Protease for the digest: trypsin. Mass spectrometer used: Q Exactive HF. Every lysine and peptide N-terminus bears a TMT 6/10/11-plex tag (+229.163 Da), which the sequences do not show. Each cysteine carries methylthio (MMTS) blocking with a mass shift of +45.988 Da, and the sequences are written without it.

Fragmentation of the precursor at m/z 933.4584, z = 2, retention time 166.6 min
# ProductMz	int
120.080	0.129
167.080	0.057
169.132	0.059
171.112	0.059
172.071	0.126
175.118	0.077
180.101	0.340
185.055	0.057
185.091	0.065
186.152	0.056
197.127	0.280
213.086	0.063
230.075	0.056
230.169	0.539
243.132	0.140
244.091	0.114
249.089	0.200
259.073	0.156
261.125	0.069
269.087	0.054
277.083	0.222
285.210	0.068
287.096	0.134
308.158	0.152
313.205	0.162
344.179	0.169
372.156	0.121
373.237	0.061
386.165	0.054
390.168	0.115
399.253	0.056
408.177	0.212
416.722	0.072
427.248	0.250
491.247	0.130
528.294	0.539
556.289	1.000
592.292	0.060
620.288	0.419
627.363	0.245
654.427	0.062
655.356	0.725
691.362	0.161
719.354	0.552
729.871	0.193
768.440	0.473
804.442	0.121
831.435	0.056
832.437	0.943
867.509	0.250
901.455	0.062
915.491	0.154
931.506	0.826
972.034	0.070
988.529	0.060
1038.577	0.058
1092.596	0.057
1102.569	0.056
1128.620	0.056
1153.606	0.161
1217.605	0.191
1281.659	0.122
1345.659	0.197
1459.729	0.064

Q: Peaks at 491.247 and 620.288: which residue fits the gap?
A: The residue mass of glutamate (E) is 129.043, which matches the gap of 129.041.

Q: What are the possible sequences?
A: M(+15.99)NEVIVGNDQLM(+15.99)EI
Reliability: 0.99

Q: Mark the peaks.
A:
  230.169 intact tag
  243.132 y2-H2O
  287.096 internal-GND
  344.179 y3-CH4SO
  386.165 internal-VGND
  390.168 y3-H2O
  408.177 y3
  427.248 b2-CH4SO
  491.247 b2
  556.289 b3-CH4SO
  592.292 a3
  620.288 b3
  655.356 b4-CH4SO
  691.362 a4
  719.354 b4
  768.440 b5-CH4SO
  804.442 a5
  832.437 b5
  867.509 b6-CH4SO
  901.455 p-CH4SO++
  931.506 b6
  988.529 b7
  1038.577 b8-CH4SO
  1102.569 b8
  1153.606 b9-CH4SO
  1217.605 b9
  1281.659 b10-CH4SO
  1345.659 b10